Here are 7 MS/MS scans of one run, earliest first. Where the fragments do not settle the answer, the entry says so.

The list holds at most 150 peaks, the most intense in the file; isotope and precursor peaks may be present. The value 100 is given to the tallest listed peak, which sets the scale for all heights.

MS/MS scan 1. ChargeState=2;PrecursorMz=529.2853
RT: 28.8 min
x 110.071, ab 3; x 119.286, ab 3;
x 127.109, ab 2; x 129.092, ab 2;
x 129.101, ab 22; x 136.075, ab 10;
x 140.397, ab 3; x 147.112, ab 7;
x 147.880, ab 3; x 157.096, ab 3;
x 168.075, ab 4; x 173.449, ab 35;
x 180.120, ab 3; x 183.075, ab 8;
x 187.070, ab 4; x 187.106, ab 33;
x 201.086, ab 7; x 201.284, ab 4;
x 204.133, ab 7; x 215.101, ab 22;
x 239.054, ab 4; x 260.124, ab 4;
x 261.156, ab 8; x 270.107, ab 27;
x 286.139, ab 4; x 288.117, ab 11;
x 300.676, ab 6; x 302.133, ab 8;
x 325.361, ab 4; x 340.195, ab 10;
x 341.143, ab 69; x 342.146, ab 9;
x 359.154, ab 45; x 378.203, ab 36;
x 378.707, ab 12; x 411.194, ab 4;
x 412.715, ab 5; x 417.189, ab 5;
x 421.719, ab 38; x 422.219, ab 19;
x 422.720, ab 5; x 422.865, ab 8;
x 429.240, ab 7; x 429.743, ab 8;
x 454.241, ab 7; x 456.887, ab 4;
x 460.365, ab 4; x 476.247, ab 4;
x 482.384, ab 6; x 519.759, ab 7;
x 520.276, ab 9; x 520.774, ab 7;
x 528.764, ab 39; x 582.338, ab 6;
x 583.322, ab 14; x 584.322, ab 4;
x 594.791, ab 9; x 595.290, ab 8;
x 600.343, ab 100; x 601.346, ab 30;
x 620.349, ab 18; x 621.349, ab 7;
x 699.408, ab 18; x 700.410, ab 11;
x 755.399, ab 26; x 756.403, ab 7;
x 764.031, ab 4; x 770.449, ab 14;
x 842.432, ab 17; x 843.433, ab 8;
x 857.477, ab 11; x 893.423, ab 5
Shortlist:
1) [+27.9949]-TASAVPNKNK (very likely, 90%)
Monoisotopic mass: 1056.5564 Da
Mass error: -0.3 ppm
Precursor neutral mass: 1056.556 Da
Annotated peaks: y1-18 = 129.101; y1 = 147.112; b2-18 = 183.075; b2 = 201.086; a3 = 260.124; y2 = 261.156; b3-18 = 270.107; b3 = 288.117; y5(2+) = 300.676; internal PNK = 340.195; b4-18 = 341.143; b4-18 M+1 = 342.146; b4 = 359.154; y8(2+) = 429.240; internal PNKN = 454.241; parent-18(2+) = 520.276; parent-18(2+) M+1 = 520.774; y5-17 = 583.322; y5-17 M+1 = 584.322; y5 = 600.343; y5 M+1 = 601.346; y6 = 699.408; y6 M+1 = 700.410; y7 = 770.449; y8 = 857.477

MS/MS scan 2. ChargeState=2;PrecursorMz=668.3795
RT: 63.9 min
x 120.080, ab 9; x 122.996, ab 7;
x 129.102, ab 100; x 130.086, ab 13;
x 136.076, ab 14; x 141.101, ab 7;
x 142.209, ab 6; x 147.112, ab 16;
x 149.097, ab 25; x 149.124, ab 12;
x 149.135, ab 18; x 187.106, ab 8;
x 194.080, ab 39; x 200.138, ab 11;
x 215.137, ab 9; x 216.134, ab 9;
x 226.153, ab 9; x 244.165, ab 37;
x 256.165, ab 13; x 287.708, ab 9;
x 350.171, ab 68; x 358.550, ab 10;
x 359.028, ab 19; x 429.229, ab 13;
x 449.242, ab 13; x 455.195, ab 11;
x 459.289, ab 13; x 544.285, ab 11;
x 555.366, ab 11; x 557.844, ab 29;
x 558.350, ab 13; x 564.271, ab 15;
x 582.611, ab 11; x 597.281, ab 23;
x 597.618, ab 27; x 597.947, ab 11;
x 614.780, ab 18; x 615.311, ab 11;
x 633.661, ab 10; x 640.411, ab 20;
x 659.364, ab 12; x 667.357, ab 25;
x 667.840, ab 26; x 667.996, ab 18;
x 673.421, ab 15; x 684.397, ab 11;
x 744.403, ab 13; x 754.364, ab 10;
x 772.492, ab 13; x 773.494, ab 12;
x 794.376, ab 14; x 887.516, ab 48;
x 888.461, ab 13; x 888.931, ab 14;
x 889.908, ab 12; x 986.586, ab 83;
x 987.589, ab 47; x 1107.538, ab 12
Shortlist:
1) YK[+58.0055]VDVTLSKPK (toss-up, 60%)
Precursor neutral mass: 1334.744 Da
Annotated peaks: y1-18 = 129.102; y1-17 = 130.086; immonium Y = 136.076; y1 = 147.112; y2-18 = 226.153; y2 = 244.165; b2 = 350.171; b3 = 449.242; y4 = 459.289; b4 = 564.271; y6 = 673.421; y7 = 772.492; y7 M+1 = 773.494; y8 = 887.516; y9 = 986.586; y9 M+1 = 987.589

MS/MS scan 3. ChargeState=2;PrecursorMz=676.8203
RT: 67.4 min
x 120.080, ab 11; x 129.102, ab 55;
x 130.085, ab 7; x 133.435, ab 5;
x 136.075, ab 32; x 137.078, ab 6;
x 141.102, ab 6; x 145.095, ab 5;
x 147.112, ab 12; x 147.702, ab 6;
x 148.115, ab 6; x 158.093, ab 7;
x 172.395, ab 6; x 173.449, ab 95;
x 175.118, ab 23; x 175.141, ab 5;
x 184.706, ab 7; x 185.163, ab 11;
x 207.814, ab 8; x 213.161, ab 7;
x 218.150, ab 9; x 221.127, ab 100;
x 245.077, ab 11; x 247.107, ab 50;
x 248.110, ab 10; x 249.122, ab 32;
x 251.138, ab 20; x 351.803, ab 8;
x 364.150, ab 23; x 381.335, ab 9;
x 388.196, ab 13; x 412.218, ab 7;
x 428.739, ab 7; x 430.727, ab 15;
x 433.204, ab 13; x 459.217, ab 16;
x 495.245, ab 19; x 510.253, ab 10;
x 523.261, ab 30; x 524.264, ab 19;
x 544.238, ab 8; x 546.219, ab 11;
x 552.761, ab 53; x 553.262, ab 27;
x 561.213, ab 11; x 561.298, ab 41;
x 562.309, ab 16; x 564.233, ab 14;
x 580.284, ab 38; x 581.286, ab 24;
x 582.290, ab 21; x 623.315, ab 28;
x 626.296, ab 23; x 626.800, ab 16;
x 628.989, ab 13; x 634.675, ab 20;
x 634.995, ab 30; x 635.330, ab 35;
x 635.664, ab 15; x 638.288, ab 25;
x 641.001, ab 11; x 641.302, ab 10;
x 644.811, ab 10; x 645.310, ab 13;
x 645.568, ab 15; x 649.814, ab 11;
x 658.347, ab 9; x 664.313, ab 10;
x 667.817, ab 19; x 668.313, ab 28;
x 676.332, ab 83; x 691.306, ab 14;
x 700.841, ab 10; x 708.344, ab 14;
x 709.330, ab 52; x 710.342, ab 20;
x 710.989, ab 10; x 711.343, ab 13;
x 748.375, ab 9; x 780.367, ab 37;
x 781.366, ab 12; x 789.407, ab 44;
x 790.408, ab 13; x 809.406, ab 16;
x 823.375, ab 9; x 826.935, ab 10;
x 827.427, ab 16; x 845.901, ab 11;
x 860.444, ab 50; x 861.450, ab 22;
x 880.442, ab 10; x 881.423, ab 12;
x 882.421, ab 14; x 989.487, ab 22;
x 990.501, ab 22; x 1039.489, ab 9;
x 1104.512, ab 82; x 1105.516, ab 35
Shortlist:
1) TFDEALDK[+58.0055]AER (toss-up, 45%)
Precursor neutral mass: 1351.626 Da
Annotated peaks: immonium F = 120.080; y1-17 = 158.093; y1 = 175.118; a2 = 221.127; b2 = 249.122; b3 = 364.150; y7(2+) = 430.727; y8(2+) = 495.245; b5-18 = 546.219; y9(2+) = 552.761; y9(2+) M+1 = 553.262; y4 = 561.298; b5 = 564.233; y10(2+) = 626.296; y10(2+) M+1 = 626.800; parent-18(2+) = 667.817; parent-17(2+) = 668.313; y6 = 789.407; y6 M+1 = 790.408; y7 = 860.444; y7 M+1 = 861.450; y8 = 989.487; y9 = 1104.512; y9 M+1 = 1105.516

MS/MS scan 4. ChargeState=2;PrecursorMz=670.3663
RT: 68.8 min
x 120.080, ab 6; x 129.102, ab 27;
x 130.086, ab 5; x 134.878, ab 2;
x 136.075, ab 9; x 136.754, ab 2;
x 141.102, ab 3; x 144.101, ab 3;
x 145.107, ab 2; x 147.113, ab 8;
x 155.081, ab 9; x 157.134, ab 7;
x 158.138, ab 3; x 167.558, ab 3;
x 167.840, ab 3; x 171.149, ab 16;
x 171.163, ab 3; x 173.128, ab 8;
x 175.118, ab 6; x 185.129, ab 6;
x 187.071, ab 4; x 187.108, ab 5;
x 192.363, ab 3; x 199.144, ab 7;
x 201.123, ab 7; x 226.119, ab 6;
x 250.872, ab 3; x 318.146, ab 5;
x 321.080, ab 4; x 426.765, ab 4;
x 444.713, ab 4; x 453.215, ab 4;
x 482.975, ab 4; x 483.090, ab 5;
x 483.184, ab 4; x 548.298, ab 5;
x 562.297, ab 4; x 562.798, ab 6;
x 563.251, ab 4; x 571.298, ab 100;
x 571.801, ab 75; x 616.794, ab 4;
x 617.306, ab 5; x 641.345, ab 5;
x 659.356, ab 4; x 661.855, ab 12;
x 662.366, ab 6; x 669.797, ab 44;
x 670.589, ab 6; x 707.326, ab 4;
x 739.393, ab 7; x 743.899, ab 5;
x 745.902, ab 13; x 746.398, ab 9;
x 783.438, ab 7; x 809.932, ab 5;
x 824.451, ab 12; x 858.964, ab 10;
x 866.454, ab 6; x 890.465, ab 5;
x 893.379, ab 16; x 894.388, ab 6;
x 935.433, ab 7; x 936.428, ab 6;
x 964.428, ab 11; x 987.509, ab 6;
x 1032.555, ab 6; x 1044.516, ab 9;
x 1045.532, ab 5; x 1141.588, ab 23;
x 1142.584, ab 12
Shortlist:
1) VVPGYYLQK[+58.0055]SK (likely, 70%)
Precursor neutral mass: 1338.718 Da
Annotated peaks: y1-18 = 129.102; y1-17 = 130.086; immonium Y = 136.075; y1 = 147.113; internal PG = 155.081; a2 = 171.149; b2 = 199.144; internal PGY = 318.146; y4 = 548.298; y9-18(2+) = 562.297; y9-18(2+) M+1 = 562.798; y9(2+) = 571.298; y9(2+) M+1 = 571.801; parent-17(2+) = 661.855; y6 = 824.451; y7 = 987.509; y9 = 1141.588; y9 M+1 = 1142.584

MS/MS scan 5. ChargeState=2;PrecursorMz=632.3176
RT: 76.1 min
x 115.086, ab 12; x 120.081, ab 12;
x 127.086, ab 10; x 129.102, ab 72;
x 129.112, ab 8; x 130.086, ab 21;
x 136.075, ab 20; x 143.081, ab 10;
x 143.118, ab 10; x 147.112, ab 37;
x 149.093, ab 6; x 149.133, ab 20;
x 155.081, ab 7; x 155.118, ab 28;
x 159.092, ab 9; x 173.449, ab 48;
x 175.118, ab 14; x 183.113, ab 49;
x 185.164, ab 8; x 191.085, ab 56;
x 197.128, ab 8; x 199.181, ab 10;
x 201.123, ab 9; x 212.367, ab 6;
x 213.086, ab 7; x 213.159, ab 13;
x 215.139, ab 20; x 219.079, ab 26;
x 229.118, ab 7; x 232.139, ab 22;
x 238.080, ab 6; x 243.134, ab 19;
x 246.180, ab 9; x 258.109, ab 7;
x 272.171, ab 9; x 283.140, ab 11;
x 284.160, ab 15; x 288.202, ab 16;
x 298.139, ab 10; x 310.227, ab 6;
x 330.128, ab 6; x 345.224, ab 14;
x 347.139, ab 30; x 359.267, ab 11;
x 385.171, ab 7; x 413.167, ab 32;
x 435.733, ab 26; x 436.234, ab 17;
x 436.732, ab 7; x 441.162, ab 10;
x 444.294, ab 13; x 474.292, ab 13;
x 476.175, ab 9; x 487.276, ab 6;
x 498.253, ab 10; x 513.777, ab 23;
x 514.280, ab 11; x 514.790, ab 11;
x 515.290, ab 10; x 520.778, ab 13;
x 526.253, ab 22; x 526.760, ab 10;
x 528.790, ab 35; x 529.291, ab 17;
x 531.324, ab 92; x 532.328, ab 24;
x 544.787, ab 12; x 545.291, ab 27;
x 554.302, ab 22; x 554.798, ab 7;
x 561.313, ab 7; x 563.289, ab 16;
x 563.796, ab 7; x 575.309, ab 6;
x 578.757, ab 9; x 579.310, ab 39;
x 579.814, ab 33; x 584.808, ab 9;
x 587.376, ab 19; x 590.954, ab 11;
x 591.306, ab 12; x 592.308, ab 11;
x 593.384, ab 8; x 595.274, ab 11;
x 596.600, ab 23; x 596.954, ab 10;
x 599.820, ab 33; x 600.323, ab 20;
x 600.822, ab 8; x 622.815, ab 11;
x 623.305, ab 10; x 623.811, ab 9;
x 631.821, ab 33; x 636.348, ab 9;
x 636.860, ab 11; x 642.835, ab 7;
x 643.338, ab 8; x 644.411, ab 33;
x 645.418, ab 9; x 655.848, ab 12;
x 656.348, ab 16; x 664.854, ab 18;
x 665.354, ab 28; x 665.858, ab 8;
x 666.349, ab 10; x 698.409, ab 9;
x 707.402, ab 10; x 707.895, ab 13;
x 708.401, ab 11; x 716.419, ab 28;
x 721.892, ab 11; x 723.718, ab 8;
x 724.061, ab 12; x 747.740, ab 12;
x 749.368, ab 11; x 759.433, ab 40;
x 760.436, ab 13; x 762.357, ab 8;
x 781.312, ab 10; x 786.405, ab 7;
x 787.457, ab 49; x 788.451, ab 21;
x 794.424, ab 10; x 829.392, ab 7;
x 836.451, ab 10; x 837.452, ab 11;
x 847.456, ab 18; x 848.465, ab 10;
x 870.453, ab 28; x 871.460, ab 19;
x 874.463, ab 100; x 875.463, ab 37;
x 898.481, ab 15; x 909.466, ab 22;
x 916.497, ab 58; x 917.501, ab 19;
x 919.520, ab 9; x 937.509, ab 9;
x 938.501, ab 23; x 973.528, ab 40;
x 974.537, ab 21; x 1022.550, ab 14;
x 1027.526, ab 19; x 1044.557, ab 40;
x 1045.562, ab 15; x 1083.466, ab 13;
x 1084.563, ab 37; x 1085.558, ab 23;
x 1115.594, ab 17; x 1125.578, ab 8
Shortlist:
1) M[+15.9949]AQEAELDLVK as its M+1 isotope (near certain, 99%)
Monoisotopic mass: 1261.6224 Da
Precursor neutral mass: 1262.621 Da (M+1 peak)
Annotated peaks: y1-18 = 129.102; y1-17 = 130.086; y1 = 147.112; b2-64 = 155.081; a2 = 191.085; b2 = 219.079; y2 = 246.180; b3-64 = 283.140; internal EAE = 330.128; b3 = 347.139; y3 = 359.267; y4 = 474.292; y9-18(2+) = 513.777; y9-18(2+) M+1 = 514.280; y5 = 587.376; parent-64(2+) = 599.820; parent-64(2+) M+1 = 600.323; parent-64(2+) M+2 = 600.822; parent-18(2+) = 622.815; parent-17(2+) = 623.305; parent-17(2+) M+1 = 623.811; parent(2+) = 631.821; y6-18 = 698.409; y6 = 716.419; y7 = 787.457; y8-18 = 898.481; y8 = 916.497; y8 M+1 = 917.501; y9-17 = 1027.526; y9 = 1044.557; y9 M+1 = 1045.562; y10 = 1115.594

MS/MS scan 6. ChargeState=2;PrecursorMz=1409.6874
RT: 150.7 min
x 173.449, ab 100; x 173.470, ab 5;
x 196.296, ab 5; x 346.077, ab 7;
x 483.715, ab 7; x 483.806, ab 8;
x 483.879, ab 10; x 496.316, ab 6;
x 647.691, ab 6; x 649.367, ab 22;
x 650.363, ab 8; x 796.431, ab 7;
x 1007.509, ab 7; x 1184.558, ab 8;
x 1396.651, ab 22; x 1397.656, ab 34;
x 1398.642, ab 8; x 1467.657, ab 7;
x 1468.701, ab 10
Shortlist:
1) SVLTAVDGTEYTLAPDC[+58.0055]NIFPYLTR as its M+1 isotope (toss-up, 60%)
Precursor neutral mass: 2817.360 Da (M+1 peak)
Annotated peaks: y5 = 649.367; y6 = 796.431; y9 = 1184.558; y11 = 1396.651; y11 M+1 = 1397.656

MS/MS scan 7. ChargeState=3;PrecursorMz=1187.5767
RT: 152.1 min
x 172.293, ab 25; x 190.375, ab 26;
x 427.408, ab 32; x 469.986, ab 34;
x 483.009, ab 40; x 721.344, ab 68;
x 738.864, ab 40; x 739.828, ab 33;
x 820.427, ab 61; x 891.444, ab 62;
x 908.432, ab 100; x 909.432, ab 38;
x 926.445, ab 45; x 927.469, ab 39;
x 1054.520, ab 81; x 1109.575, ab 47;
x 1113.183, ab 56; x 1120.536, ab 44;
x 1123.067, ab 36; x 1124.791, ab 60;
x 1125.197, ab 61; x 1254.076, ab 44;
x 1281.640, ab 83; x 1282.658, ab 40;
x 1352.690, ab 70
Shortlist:
1) TPNLC[+58.0055]HLAPAGPTYIEDLNEAGGIYAVMNEISK as its M+1 isotope (very likely, 90%)
Precursor neutral mass: 3559.708 Da (M+1 peak)
Annotated peaks: y6 = 721.344; b14-18(2+) = 738.864; y7 = 820.427; y8 = 891.444; b8 = 908.432; b8 M+1 = 909.432; b17(2+) = 926.445; y9 = 1054.520; y12 = 1281.640; y13 = 1352.690

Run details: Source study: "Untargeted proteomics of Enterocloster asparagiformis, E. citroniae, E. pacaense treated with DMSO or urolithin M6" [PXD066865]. Conditions of this sample: material: cell lysate; treatment: vehicle (DMSO); time: 4 h. Digested with trypsin. Data were collected on Orbitrap Fusion.